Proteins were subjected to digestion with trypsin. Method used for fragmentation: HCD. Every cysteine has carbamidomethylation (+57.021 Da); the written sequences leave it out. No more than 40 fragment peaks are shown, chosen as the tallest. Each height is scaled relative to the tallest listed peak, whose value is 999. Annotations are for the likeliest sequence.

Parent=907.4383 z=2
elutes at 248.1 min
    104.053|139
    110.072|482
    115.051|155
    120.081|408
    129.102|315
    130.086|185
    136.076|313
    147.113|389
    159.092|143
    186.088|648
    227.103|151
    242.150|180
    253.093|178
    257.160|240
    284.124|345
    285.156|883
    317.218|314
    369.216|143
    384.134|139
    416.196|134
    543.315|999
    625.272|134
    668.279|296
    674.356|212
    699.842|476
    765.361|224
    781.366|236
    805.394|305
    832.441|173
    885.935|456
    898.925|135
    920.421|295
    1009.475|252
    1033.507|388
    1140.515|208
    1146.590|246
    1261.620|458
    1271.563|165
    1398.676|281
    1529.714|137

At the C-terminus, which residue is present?
Lysine (K).

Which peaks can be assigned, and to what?
mz,ion
147.113,y1 +K
317.218,y3 +GI
543.315,y5 +PE
674.356,y6 +M
805.394,y7 +M
920.421,y8 +D
1033.507,y9 +L
1146.590,y10 +I
1261.620,y11 +D
1398.676,y12 +H
699.842,y12++
1529.714,y13 +M
765.361,y13++
115.051,b1 +[Carbamyl]-A
186.088,b2 +A
285.156,b3 +V
416.196,b4 +M
668.279,b6 +HD
781.366,b7 +I
1009.475,b9 +LD
1140.515,b10 +M
1271.563,b11 +M
129.102,y1-H2O
130.086,y1-NH3
257.160,a3
898.925,parent-NH3++
227.103,PE internal
253.093,HD internal
284.124,PEG internal
384.134,MHD internal
104.053,imm M
110.072,imm H

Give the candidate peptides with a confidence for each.
[Carbamyl]-AAVMHDILDMMPEGIK, near certain, 99%

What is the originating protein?
Pre-mRNA-processing-splicing factor 8 (PRPF8, Q6P2Q9), residues 687 to 702.

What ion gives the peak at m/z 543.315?
The annotation at m/z 543.315 is y5, which stands for the last 5 residues (PEGIK), charge 1+.

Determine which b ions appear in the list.
b1, b2, b3, b4, b6, b7, b9, b10 and b11.

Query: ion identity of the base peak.
The ion y5 gives the peak at m/z 543.315; it corresponds to the last 5 residues (PEGIK), charge 1+.